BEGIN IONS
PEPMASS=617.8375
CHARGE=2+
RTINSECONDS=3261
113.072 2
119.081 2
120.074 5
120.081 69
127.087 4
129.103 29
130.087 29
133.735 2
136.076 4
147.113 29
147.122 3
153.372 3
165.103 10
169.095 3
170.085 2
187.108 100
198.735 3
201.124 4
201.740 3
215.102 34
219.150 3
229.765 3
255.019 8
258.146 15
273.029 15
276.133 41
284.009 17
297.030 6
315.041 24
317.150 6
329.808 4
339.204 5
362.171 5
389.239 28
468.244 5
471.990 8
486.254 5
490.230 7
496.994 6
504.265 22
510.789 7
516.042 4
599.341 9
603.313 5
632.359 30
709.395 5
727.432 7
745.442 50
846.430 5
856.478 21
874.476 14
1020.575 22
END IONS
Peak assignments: 147.113 y1+ +K, 389.239 y3+ +LE, 504.265 y4+ +D, 632.359 y5+ +K, 745.442 y6+ +L, 1020.575 y8+ +FQ, 510.789 y8++, 215.102 b2+ +DV, 362.171 b3+ +F, 490.230 b4+ +Q, 603.313 b5+ +L, 846.430 b7+ +KD, 129.103 y1-H2O+, 130.087 y1-NH3+, 258.146 y2-H2O+, 486.254 y4-H2O+, 727.432 y6-H2O+, 856.478 y7-NH3+, 187.108 a2+, 276.133 int(FQ), 120.081 imm F
ID: DVFQLKDLEK (confidence 0.99)
Molecular formula: C56H91N13O18; Monoisotopic mass: 1233.6605 Da; Mass error: -0.0 ppm; Backbone bonds with an ion: 7 of 9

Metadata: Sample organism: Homo sapiens. The protease used was trypsin. Fragmented using HCD.